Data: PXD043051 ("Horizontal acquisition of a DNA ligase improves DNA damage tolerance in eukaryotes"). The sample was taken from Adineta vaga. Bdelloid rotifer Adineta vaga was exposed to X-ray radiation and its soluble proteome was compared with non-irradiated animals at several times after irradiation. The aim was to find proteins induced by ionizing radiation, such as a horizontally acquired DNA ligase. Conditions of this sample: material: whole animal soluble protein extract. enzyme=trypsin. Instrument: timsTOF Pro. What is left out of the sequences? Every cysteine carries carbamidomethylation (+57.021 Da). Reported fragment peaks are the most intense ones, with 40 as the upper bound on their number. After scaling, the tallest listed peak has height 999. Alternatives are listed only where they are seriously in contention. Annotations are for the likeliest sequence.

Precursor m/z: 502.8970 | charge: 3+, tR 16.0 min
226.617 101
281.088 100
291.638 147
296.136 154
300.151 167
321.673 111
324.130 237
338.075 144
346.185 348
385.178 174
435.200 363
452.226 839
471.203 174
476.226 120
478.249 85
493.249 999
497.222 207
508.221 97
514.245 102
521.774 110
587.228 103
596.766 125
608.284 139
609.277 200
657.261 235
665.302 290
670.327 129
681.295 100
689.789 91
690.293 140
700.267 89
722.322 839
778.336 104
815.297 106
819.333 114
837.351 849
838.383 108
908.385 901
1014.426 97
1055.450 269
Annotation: {"y3 +GNR": 346.19, "y4 +F": 493.25, "y5 +D": 608.28, "y6 +G": 665.30, "y7 +G": 722.32, "y8 +D": 837.35, "y9 +A": 908.39, "y10 +F": 1055.45, "y11++ +H": 596.77, "y13++ +AN[Deamidated]": 689.79, "b4": 452.23, "b4++": 226.62, "b5++ +F": 300.15, "b6 +A": 670.33, "b10": 1014.43, "y4-NH3": 476.23, "y8-H2O": 819.33, "b4-NH3": 435.20, "b5-NH3++": 291.64, "p-NH3+++": 497.22, "int(AN[Deamidated]H)": 324.13, "y13++ iso1": 690.29}
Proposed peptide: KAN[Deamidated]HFADGGDFGNR
Chance of being right: 0.70